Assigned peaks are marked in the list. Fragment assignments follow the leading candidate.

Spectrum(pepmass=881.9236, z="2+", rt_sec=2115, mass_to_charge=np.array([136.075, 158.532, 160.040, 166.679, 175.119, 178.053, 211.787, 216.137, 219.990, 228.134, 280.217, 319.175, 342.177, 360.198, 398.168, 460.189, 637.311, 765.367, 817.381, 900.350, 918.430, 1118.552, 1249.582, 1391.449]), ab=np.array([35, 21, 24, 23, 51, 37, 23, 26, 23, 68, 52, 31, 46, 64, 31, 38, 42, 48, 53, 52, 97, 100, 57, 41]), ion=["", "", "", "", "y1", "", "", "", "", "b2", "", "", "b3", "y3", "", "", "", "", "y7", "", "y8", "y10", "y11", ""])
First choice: VQNATMSITNVEDANR (near certain, 99%)
Modifications: none | Mass error: +0.6 ppm | Explained intensity: 49% | Bond coverage: 8 of 15 | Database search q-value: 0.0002 | Protein match: Band 7 domain-containing protein (RRG08_060718, A0AAE0XNM5) | Protein positions: 131-146 | Protein's organism: Elysia crispata | Neutral mass: 1761.833 Da

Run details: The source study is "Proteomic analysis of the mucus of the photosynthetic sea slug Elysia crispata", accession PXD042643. The sample analysed here came from Elysia crispata. The sample: material: mucus; time: adult. Protease: trypsin. The instrument was Q Exactive, and the fragmentation method was HCD.